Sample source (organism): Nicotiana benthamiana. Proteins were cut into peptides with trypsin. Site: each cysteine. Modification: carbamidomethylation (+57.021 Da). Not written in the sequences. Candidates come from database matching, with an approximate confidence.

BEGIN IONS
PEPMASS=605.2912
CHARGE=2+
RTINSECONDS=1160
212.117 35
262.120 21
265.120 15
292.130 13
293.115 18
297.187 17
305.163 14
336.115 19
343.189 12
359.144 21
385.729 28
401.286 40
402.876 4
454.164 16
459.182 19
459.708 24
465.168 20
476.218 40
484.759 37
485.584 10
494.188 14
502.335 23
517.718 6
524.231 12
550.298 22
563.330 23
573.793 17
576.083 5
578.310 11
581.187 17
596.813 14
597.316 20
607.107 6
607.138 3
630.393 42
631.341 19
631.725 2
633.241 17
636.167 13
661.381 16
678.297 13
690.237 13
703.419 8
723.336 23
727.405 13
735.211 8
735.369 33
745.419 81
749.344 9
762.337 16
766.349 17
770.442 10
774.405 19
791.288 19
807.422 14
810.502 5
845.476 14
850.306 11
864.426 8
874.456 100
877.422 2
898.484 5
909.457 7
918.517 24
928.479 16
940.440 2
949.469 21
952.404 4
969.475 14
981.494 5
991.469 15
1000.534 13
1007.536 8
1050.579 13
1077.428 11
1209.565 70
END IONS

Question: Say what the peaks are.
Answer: y3+ +ILR = 401.286 | y4+ +T = 502.335 | y6+ +GA = 630.393 | y7+ +D = 745.419 | y8+ +E = 874.456 | b3+ +DGY = 336.115 | b4+ +E = 465.168 | y7-H2O+ = 727.405 | b7-H2O+ = 690.237 | b8-H2O+ = 791.288 | prec+ = 1209.565

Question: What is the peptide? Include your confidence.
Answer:
1. DGYEDGATILR: 0.99